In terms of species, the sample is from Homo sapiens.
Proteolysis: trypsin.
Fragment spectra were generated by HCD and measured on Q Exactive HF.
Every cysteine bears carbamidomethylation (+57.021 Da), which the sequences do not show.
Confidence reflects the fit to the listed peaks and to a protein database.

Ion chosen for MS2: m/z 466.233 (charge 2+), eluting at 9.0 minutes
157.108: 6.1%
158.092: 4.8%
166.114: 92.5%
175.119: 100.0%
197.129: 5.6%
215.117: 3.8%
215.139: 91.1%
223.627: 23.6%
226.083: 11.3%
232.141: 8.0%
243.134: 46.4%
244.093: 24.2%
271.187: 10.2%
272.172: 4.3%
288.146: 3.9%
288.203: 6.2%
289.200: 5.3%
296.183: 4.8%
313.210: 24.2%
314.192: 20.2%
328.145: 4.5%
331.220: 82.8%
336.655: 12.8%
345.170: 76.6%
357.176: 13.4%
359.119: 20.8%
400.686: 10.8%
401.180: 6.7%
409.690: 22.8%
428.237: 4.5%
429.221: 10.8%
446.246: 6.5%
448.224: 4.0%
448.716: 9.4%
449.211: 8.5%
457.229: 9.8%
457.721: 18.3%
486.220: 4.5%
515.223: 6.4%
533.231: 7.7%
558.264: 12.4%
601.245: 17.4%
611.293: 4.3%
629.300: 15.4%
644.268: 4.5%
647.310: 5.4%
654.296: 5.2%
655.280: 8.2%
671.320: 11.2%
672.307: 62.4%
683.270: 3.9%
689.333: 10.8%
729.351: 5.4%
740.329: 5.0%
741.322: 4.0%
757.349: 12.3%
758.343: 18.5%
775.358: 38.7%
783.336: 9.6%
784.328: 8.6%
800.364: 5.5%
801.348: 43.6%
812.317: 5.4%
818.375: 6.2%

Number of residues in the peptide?
It has 7 residues.

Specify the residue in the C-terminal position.
R, arginine.

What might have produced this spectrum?
LENEDRR 99%

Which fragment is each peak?
175.12 is y_1; 215.14 is a_2; 331.22 is y_2; 345.17 is y_5++; 672.31 is y_5-NH3; 243.13 is b_2; 801.35 is y_6-NH3; 244.09 is int. EN; 313.21 is y_2-H2O; 409.69 is y_6++; 359.12 is int. NED; 314.19 is y_2-NH3; 457.72 is prec-NH3++; 601.25 is b_5; 357.18 is b_3; 336.66 is y_5-NH3++; 558.26 is y_4-NH3; 757.35 is b_6; 226.08 is int. EN-H2O; 671.32 is y_5-H2O; 689.33 is y_5; 400.69 is y_6-H2O++; 429.22 is y_3-NH3; 457.23 is prec-H2O++; 401.18 is y_6-NH3++; 446.25 is y_3; 515.22 is int. NEDR; 818.38 is y_6; 157.11 is y_1-H2O; 800.36 is y_6-H2O; 729.35 is a_6; 740.33 is b_6-NH3; 158.09 is y_1-NH3; 486.22 is b_4; 428.24 is y_3-H2O; 288.15 is y_4++